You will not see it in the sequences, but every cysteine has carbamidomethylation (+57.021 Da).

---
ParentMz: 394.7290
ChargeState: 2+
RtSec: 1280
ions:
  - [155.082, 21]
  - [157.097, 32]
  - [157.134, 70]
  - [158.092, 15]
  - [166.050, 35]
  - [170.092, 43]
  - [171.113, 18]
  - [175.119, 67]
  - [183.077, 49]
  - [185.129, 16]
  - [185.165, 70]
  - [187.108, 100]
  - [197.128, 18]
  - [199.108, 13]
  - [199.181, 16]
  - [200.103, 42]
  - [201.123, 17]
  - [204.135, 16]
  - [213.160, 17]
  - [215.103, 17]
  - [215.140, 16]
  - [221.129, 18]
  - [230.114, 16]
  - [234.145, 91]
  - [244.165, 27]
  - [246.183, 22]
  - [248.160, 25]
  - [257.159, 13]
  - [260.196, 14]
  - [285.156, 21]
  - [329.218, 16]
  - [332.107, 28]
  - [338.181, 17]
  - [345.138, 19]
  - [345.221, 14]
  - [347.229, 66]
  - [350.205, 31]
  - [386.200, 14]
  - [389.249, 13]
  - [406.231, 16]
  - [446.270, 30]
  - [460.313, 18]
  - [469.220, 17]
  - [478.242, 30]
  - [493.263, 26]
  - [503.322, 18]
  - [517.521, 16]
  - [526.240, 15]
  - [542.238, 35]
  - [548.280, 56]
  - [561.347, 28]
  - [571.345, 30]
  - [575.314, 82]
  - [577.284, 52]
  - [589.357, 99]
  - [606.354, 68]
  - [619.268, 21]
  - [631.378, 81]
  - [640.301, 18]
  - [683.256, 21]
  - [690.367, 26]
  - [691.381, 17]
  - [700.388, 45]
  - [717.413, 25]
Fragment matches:
| m/z | ion |
|---|---|
| 589.357 | y5 |
| 234.145 | y2 |
| 347.229 | y3 |
| 183.077 | b2-17 |
| 700.388 | y6-17 |
| 200.103 | b2 |
| 350.205 | y6-18(2+) |
| 571.345 | y5-18 |
| 717.413 | y6 |
| 460.313 | y4 |
| 329.218 | y3-18 |
Sequence: AQELLSK
Posterior probability: 0.99
Next best: n/a
PTMs: none | Calculated mass: 787.4440 Da | Mass error: -0.7 ppm | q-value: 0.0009 | From protein: Damage-control phosphatase ARMT1-like metal-binding domain-containing protein (aq_893, O67042) | Protein positions: 82-88 | Measured neutral mass: 787.443 Da | Residues the ladder does not order: S6-K7

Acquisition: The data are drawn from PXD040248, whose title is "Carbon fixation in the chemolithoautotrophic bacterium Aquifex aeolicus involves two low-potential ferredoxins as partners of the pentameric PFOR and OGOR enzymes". The sample derives from Aquifex aeolicus. The proteins had been digested by trypsin. Fragmentation by HCD; spectra measured on Q Exactive.